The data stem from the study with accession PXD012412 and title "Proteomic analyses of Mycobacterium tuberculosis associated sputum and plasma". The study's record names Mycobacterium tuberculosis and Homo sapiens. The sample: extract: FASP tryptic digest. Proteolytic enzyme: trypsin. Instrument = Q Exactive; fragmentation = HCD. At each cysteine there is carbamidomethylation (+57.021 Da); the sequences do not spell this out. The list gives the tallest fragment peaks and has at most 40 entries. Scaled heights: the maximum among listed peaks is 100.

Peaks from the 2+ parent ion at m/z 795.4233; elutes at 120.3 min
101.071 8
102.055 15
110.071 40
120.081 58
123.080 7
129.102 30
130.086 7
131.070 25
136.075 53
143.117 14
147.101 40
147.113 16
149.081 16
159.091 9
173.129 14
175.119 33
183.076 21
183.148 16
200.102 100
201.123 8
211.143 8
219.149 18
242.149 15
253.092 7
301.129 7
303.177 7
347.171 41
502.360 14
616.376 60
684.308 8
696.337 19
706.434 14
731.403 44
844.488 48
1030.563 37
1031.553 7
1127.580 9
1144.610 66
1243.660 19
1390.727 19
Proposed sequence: AQFVNWIDSIIQR
ID confidence: secure, 99%
Other candidates: none close
Modified residues: none
Theoretical neutral mass: 1588.8362 Da
Matched intensity: 59%
Bond coverage: 9 of 12
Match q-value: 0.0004
Organism: Homo sapiens
Specificity: one end was not made by the enzyme
Stretches of unproven order: A1-Q2, S9-I11
Peaks accounted for: 200.102: b2, 1144.610: y9, 616.376: y5, 120.081: immonium F, 844.488: y7, 731.403: y6, 347.171: b3, 1030.563: y8, 175.119: y1, 183.076: b2-NH3, 242.149: internal-IQ, 173.129: internal-SI-CO, 1127.580: y9-NH3, 159.091: immonium W, 101.071: immonium Q, 201.123: internal-SI, 303.177: y2, 301.129: internal-NW